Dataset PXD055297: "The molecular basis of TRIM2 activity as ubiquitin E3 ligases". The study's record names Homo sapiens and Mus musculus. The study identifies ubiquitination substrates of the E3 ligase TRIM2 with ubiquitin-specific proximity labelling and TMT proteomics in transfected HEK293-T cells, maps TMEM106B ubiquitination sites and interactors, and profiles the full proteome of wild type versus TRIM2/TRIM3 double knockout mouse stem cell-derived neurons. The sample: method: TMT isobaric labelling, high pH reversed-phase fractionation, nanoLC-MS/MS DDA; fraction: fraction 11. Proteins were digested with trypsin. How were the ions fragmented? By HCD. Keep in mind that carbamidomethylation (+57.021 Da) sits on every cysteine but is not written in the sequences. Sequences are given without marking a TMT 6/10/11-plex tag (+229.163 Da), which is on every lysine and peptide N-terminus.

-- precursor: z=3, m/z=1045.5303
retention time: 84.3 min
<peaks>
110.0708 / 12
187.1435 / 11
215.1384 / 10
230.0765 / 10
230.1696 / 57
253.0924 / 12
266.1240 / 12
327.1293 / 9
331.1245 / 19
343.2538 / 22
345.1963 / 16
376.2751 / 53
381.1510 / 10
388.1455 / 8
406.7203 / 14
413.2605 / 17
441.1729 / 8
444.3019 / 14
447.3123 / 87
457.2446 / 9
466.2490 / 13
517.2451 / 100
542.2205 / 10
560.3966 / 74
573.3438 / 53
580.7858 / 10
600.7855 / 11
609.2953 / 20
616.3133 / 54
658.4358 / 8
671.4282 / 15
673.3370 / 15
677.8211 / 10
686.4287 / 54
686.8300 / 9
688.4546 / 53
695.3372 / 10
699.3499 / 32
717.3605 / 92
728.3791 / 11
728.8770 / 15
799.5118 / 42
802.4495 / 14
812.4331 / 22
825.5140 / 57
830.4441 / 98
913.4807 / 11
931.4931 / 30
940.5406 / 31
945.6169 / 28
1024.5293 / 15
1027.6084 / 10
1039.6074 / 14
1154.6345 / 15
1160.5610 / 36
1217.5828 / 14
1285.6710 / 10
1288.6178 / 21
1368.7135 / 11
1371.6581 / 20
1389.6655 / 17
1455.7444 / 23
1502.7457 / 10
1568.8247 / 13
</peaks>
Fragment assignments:
ion	m/z
y1 +K	376.2751
y2 +A	447.3123
y3 +I	560.3966
y4 +Q	688.4546
y5 +H	825.5140
y5++	413.2605
y6 +D	940.5406
y7 +V	1039.6074
y8 +D	1154.6345
y9 +M	1285.6710
b1 +D	345.1963
b3 +GD	517.2451
b4 +V	616.3133
b5 +T	717.3605
b6 +I	830.4441
b7 +T	931.4931
b9 +ND	1160.5610
b10 +G	1217.5828
b11 +A	1288.6178
b12 +T	1389.6655
b13 +I	1502.7457
y4-NH3	671.4282
y10-CH4SO	1368.7135
y11-CH4SO	1455.7444
y12-CH4SO	1568.8247
b5-H2O	699.3499
b6-H2O	812.4331
b7-H2O	913.4807
b12-H2O	1371.6581
a6	802.4495
int(TI-CO)	187.1435
int(TI)	215.1384
int(ND)	230.0765
int(DH)	253.0924
int(HQ)	266.1240
int(TND)	331.1245
int(DHQ)	381.1510
int(TNDG)	388.1455
immonium H	110.0708
intact tag	230.1696
Ranking:
  DGDVTITNDGATILSM[Oxidation]MDVDHQIAK, 85%
  DGDVTITNDGATILSMM[Oxidation]DVDHQIAK, 10%
The fragments leave the site open.
Modified residues: oxidation on M16
Calculated monoisotopic mass: 3133.5677 Da
Backbone bonds with an ion: 20 of 24
Measured neutral mass: 3133.569 Da